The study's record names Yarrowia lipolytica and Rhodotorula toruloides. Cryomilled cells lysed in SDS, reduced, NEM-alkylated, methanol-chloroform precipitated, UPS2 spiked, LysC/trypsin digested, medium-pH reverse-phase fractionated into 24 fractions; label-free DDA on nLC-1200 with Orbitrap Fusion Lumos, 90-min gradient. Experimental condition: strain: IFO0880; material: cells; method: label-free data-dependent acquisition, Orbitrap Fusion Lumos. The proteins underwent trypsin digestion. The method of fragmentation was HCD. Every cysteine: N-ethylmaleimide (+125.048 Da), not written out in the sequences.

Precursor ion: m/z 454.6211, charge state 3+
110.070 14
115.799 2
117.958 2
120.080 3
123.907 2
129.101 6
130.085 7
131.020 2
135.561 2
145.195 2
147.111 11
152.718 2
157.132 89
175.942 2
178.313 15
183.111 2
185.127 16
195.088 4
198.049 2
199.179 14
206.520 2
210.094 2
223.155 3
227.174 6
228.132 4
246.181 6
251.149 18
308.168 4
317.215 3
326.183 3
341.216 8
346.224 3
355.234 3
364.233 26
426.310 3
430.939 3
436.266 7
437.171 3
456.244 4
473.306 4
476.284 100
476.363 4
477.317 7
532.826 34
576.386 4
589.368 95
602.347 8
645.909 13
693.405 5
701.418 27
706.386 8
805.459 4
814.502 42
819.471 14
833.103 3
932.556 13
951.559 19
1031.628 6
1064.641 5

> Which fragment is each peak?
  147.11 y1 +K
  246.18 y2 +V
  473.31 y4 +NL
  602.35 y5 +E
  701.42 y6 +V
  814.50 y7 +L
  951.56 y8 +H
  476.28 y8^2
  1064.64 y9 +L
  532.83 y9^2
  589.37 y10^2 +I
  645.91 y11^2 +I
  430.94 y11^3
  185.13 b2 +AI
  129.10 y1-18
  130.09 y1-17
  157.13 a2
  199.18 internal II-28
  223.16 internal LH-28
  227.17 internal II
  228.13 internal NL
  251.15 internal LH
  364.23 internal ILH
  456.24 internal LVEN
  477.32 internal IILH
  110.07 imm. H

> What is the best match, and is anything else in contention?
AIILHLVENLVK
ID confidence: confident